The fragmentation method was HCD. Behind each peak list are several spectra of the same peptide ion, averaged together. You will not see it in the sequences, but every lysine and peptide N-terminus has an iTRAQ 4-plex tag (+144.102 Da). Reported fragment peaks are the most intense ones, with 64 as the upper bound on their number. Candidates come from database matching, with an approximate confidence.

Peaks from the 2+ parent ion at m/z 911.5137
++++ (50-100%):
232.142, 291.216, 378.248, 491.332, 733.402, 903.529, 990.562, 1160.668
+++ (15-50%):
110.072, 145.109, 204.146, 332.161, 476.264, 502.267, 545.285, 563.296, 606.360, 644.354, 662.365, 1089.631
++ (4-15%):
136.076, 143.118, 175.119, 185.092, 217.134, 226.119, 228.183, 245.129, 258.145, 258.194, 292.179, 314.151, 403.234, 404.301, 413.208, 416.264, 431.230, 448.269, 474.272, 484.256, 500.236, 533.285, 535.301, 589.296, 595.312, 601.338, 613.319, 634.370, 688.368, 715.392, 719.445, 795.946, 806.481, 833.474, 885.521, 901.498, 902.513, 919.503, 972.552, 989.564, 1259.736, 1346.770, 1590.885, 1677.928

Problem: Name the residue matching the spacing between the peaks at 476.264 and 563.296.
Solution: Observed 87.032, residue mass 87.032, matched to serine (S).

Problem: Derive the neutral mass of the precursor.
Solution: 1821.013 Da, i.e. (m/z − 1.00728) × 2.

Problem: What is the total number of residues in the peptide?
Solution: Residue count: 15.

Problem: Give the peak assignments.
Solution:
- y1 +K, 291.216
- y2 +S, 378.248
- y3 +L, 491.332
- y4 +D, 606.360
- y5 +L, 719.445
- y6 +S, 806.481
- y7 +P, 903.529
- y8 +S, 990.562
- y9 +V, 1089.631
- y10 +A, 1160.668
- y11 +V, 1259.736
- y12 +S, 1346.770
- y14 +PF, 1590.885
- y14++, 795.946
- b1 +S, 232.142
- b3 +PF, 476.264
- b4 +S, 563.296
- b5 +V, 662.365
- b6 +A, 733.402
- b8 +VS, 919.503
- y7-H2O, 885.521
- y8-H2O, 972.552
- b4-H2O, 545.285
- b5-H2O, 644.354
- b6-H2O, 715.392
- b8-H2O, 901.498
- a1, 204.146
- a3, 448.269
- a4, 535.301
- a5, 634.370
- parent-H2O++, 902.513
- internal SP, 185.092
- internal PF-CO, 217.134
- internal PF, 245.129
- internal SVA, 258.145
- internal PFS-H2O, 314.151
- internal PFS, 332.161
- internal PSLD, 413.208
- internal PFSV, 431.230
- internal PFSVA, 502.267
- internal PFSVAV, 601.338
- internal PSLDLS, 613.319
- intact tag, 145.109

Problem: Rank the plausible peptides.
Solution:
1. SPFSVAVSPSLDLSK (near certain, 99%)